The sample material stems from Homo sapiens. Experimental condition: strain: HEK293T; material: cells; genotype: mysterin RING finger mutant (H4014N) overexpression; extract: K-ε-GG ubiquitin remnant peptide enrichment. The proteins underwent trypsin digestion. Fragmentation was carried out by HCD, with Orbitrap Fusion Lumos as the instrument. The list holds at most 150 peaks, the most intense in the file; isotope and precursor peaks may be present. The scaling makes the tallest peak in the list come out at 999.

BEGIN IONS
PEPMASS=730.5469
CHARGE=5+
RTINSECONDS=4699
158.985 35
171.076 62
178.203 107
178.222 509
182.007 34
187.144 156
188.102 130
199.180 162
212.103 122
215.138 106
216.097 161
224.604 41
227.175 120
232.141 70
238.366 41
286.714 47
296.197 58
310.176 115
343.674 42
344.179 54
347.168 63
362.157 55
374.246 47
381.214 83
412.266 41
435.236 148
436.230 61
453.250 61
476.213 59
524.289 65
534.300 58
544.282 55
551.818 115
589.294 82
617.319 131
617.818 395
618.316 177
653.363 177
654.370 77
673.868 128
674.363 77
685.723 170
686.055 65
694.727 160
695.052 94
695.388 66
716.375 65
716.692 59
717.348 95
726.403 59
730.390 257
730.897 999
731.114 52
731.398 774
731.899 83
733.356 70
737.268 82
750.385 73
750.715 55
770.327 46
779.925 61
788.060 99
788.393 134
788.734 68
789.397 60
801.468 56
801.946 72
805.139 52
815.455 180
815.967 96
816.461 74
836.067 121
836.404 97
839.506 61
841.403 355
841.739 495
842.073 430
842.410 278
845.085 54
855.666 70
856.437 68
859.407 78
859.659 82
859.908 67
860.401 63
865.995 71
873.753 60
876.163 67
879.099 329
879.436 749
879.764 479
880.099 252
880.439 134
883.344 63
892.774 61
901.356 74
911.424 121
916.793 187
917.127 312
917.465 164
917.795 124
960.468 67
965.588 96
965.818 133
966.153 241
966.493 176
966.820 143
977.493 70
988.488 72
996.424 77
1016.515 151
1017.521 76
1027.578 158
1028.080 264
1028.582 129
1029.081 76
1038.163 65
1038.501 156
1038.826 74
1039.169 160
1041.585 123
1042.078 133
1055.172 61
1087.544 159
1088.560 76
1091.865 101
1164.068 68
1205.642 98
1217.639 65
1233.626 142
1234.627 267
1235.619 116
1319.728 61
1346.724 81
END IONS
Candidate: NTYGTGC(+57.02)FLLC(+57.02)NTGHK(+114.04)C(+57.02)VFSDHGLLTTVAYK
Confidence: 90%
Calculated mass: 3647.6959 Da
Error: +0.6 ppm
Cleavages seen: 10 of 30
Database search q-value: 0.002
Assigned peaks: 188.102 (a2), 216.097 (b2), 310.176 (y2), 374.246 (int. FLL), 381.214 (y3), 551.818 (y10²⁺), 788.060 (y20³⁺), 788.393 (y20³⁺ M+1), 788.734 (y20³⁺ M+2), 841.403 (y21³⁺), 841.739 (y21³⁺ M+1), 842.073 (y21³⁺ M+2), 842.410 (y21³⁺ M+3), 879.099 (y22³⁺), 879.436 (y22³⁺ M+1), 879.764 (y22³⁺ M+2), 880.099 (y22³⁺ M+3), 883.344 (b8-H2O), 901.356 (b8), 916.793 (y23³⁺), 917.127 (y23³⁺ M+1), 917.465 (y23³⁺ M+2), 917.795 (y23³⁺ M+3), 965.818 (y24³⁺), 966.153 (y24³⁺ M+1), 966.493 (y24³⁺ M+2), 966.820 (y24³⁺ M+3), 996.424 (b9-H2O), 1038.163 (y26³⁺), 1038.501 (y26³⁺ M+1), 1038.826 (y26³⁺ M+2), 1039.169 (y26³⁺ M+3)